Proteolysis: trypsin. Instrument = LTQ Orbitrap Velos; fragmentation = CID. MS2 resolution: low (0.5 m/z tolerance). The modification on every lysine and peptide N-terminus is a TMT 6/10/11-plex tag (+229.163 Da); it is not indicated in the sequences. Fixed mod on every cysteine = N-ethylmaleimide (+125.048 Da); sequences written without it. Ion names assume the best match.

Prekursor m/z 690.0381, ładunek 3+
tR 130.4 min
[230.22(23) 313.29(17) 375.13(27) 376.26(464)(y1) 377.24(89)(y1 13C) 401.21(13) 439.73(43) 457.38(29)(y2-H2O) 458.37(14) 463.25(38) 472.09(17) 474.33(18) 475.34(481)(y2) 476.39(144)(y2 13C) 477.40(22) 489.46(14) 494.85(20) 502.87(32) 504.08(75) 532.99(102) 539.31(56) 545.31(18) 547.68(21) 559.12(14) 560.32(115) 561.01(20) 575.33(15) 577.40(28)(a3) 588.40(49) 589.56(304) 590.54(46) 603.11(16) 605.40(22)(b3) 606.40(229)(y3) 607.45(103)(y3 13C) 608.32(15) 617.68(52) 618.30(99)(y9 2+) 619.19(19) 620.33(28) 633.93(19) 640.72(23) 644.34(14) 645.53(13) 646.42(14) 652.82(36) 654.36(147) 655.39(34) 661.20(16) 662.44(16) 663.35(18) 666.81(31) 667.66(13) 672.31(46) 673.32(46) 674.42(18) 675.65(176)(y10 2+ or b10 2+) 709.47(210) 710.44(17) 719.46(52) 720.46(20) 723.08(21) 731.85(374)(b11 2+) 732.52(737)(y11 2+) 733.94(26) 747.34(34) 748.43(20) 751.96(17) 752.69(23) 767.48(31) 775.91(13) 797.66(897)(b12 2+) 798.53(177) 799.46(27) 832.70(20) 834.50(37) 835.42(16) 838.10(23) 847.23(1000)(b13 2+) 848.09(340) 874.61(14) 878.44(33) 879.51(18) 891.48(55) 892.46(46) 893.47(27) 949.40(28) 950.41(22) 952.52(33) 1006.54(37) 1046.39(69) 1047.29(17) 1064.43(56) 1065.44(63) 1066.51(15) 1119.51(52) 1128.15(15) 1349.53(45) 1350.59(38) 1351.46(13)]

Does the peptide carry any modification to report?
None to report.

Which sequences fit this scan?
{"IFDNNNNNSSIMVK": 0.99}

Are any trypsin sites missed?
Count: 0.